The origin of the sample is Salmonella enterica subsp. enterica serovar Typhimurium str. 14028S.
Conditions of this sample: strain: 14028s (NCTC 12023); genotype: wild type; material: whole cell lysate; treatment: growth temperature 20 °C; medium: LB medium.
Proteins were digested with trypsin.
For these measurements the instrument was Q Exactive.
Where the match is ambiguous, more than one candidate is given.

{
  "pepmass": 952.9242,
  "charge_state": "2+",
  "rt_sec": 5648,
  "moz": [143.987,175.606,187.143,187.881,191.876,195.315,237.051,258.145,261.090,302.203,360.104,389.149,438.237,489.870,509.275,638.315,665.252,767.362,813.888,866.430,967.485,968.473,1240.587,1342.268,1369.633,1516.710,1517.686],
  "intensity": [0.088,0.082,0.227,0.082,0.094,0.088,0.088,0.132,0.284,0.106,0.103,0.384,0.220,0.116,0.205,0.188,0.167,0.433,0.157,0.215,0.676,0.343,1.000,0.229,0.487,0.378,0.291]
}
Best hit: MEQFEC(cam)ITVEEAYQK
Confidence: near certain
Molecular formula: C82H125N19O29S2
Calculated monoisotopic mass: 1903.8332 Da
Precursor mass error: +0.3 ppm
Matched intensity: 72%
Order not shown by the fragments: M1-E2, C6-I7, Y13-K15
Annotated peaks: 258.145 y2-17; 261.090 b2; 389.149 b3; 438.237 y3; 509.275 y4; 638.315 y5; 665.252 b5; 767.362 y6; 813.888 y13-18^2; 866.430 y7; 967.485 y8; 1240.587 y10; 1369.633 y11; 1516.710 y12